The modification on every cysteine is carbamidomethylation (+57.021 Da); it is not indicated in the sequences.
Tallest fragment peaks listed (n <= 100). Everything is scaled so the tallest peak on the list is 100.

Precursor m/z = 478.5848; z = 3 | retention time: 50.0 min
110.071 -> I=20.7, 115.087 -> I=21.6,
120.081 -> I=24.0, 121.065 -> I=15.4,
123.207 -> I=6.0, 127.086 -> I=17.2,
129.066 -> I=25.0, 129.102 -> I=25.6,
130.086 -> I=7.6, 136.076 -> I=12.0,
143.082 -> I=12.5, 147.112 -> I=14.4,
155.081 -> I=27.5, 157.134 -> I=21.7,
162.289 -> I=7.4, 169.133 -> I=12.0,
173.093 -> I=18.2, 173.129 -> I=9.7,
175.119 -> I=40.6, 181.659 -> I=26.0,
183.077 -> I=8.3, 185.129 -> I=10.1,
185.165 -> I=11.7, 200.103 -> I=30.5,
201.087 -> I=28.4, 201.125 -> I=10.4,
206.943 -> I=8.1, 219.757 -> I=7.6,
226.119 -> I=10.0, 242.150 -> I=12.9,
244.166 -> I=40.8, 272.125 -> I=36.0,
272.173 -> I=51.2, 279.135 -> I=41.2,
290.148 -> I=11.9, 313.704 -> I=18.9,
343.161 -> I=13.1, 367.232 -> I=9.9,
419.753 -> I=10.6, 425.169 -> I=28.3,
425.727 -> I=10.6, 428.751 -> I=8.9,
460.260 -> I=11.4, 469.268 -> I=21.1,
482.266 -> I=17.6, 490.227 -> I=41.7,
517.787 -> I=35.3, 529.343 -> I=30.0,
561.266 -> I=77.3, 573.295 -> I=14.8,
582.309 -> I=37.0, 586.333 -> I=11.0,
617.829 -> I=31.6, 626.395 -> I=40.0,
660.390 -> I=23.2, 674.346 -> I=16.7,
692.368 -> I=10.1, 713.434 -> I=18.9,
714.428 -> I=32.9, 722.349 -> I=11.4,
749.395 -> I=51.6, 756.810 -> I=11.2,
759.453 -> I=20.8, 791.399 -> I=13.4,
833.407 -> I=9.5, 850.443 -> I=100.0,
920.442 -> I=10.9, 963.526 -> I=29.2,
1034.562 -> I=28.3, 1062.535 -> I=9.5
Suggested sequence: GAAAEALTGYREPK
Confidence in the match: 0.99
Matched intensity: 37% | From protein: Elongation factor 4 (lepA, P9WK97) | Observed mass: 1432.733 Da | Stretches of unproven order: G1-A2, Y10-E12
Fragment ions: y_7 (850.443), y_6 (749.395), y_2 (244.166), y_10²⁺ (582.309), int AAE (272.125), y_9²⁺ (517.787), y_11²⁺ (617.829), b_3 (200.103), y_8 (963.526), y_9 (1034.562), y_1-H2O (129.102), b_2 (129.066), y_8²⁺ (482.266), y_10-H2O²⁺ (573.295), y_1 (147.112), int AAAE (343.161), imm Y (136.076), y_7²⁺ (425.727), y_5 (692.368), y_7-NH3 (833.407), y_1-NH3 (130.086)

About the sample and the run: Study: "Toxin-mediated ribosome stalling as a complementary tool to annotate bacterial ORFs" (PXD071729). Derived from Mycobacterium tuberculosis H37Rv. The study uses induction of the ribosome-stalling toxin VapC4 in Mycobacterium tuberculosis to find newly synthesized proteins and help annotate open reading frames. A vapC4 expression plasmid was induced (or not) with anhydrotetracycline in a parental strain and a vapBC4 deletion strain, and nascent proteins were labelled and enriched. Protein cleavage by trypsin. The mass spectrometer was Orbitrap Eclipse.